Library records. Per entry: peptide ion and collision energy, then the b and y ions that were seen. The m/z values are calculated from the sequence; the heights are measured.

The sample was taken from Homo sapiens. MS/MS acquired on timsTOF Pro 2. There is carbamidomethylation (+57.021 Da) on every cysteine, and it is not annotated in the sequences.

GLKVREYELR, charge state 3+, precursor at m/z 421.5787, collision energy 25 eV
288.203 6 y2
299.208 17 b3
417.246 37 y3
433.230 65 y6^2
482.764 86 y7^2
546.812 100 y8^2
554.377 12 b5
580.309 6 y4
709.352 27 y5
1088.610 6 b9

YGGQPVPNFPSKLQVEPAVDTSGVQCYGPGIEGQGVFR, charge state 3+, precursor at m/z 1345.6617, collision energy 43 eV
602.293 26 b6
1059.558 58 y10
1116.580 76 y11
1212.068 26 y23^2
1298.656 58 b25^2
1325.632 26 y25^2
1439.674 76 y13
1460.203 66 b27^2
1538.264 63 y29^2
1612.848 100 b15
1666.801 55 y15

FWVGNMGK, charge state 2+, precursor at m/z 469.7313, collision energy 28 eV
334.155 27 b2
335.175 80 y3
506.239 85 y5
605.308 71 y6
791.387 100 y7

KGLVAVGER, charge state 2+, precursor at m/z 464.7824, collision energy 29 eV
299.208 15 b3
361.183 30 y3
398.276 28 b4
460.251 43 y4
469.313 36 b5
531.289 100 y5
625.403 6 b7
630.357 15 y6
743.441 40 y7
754.446 18 b8
800.462 49 y8

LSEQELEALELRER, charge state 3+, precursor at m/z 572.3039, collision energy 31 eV
287.177 50 y4^2
408.240 29 y6^2
443.759 55 y7^2
508.280 34 y8^2
564.822 67 y9^2
573.347 18 y4
629.344 100 y10^2
693.373 36 y11^2
700.351 32 b6
757.894 82 y12^2
801.410 54 y13^2
815.473 20 y6
829.394 25 b7
886.510 8 y7
1015.553 18 y8

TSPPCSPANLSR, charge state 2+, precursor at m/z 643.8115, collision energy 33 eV
657.368 100 y6
744.400 18 y7
904.431 34 y8
1001.483 45 y9
1098.536 34 y10

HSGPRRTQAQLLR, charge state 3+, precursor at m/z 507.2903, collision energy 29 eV
282.120 55 b3
288.203 90 y2
401.287 37 y3
529.346 100 y4
535.274 54 b5
600.383 29 y5
673.376 43 b12^2

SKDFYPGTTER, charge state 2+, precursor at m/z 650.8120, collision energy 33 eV
331.161 36 b3
478.230 53 b4
641.293 100 b5
660.331 36 y6
823.394 14 y7
970.463 26 y8
1085.490 71 y9

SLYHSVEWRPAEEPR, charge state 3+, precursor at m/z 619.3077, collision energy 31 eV
272.172 72 y2
501.246 48 b4
520.767 37 y8^2
579.788 100 b9^2
634.823 72 y10^2
678.339 40 y11^2
687.346 16 b6
698.347 15 y6
746.868 72 y12^2
828.400 75 y13^2

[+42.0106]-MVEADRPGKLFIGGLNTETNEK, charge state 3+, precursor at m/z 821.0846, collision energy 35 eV
402.169 69 b3
491.246 63 y4
570.298 97 b10^2
620.289 15 y5
643.832 46 b11^2
700.374 48 b12^2
721.336 100 y6
728.884 69 b13^2
744.334 98 b6
813.937 38 b15^2
835.379 32 y7
859.460 75 y16^2
870.959 15 b16^2
948.463 37 y8
1026.504 18 b9
1030.542 15 y19^2
1062.506 68 y10
1144.598 17 y21^2
1158.070 52 b21^2
1175.590 17 y11
1286.656 43 b11
1322.659 63 y12

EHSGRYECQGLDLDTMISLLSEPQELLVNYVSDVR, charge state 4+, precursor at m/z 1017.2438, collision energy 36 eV
274.187 41 y2
369.693 54 y6^2
389.214 23 y3
426.714 42 y7^2
476.246 53 y4
476.248 44 y8^2
575.315 34 y5
653.854 65 y11^2
730.327 36 b6
738.378 38 y6
766.409 65 y13^2
830.855 48 b14^2
852.421 56 y7
930.989 47 y16^2
946.899 43 b16^2
951.489 24 y8
1003.441 100 b17^2
1046.957 29 b18^2
1064.573 23 y9
1160.041 54 b20^2
1203.557 30 b21^2
1268.078 40 b22^2
1306.700 45 y11
1317.688 10 y23^2
1432.591 11 b12
1445.155 23 b25^2
1501.697 22 b26^2
1531.812 24 y13
1558.239 35 b27^2
1607.773 43 b28^2

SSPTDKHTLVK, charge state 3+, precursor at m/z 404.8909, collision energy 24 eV
246.181 26 y2
359.265 38 y3
363.237 26 y6^2
420.751 66 y7^2
460.313 44 y4
471.274 100 y8^2
519.801 62 y9^2
597.372 25 y5
725.467 62 y6
840.494 26 y7
941.541 26 y8